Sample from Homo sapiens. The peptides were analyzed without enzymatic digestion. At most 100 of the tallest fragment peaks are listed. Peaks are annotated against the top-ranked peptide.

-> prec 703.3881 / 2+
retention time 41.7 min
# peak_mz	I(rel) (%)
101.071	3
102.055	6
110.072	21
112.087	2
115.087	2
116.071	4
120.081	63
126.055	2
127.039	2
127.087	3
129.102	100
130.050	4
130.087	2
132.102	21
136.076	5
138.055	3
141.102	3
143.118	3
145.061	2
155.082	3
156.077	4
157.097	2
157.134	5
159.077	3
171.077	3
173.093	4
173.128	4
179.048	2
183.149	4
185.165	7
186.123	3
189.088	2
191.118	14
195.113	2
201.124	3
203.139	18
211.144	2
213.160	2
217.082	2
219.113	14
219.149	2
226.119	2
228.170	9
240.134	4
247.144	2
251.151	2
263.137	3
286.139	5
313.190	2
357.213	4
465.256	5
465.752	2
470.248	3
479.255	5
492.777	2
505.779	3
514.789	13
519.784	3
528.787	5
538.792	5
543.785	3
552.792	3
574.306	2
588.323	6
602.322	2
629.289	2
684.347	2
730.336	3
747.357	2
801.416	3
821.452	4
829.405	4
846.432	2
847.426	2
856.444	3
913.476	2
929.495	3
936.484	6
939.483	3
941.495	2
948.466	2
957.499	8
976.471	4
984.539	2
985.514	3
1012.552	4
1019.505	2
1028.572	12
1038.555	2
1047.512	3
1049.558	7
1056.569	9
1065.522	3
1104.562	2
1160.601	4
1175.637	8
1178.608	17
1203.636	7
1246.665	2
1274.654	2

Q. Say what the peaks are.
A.
132.102,y1
203.139,y2
821.452,y7
936.484,y8
1049.558,y9
1178.608,y10
228.170,b2
357.213,b3
856.444,b7
957.499,b8
479.255,b8 2+
1056.569,b9
528.787,b9 2+
1203.636,b10
602.322,b10 2+
1160.601,y10-H2O
211.144,b2-NH3
939.483,b8-H2O
470.248,b8-H2O 2+
1038.555,b9-H2O
519.784,b9-H2O 2+
1028.572,a9
1175.637,a10
102.055,imm E
112.087,imm R-NH3
120.081,imm F

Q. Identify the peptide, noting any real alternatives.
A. VKELDRDTVFAL
Conf.: confident

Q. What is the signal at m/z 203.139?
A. Assignment for m/z 203.139: y2, i.e. the last 2 residues (AL), charge 1+.

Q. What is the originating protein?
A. Alpha-1-antitrypsin (SERPINA1, P01009), residues 197 to 208.

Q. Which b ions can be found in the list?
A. b2, b3, b7, b8, b9 and b10.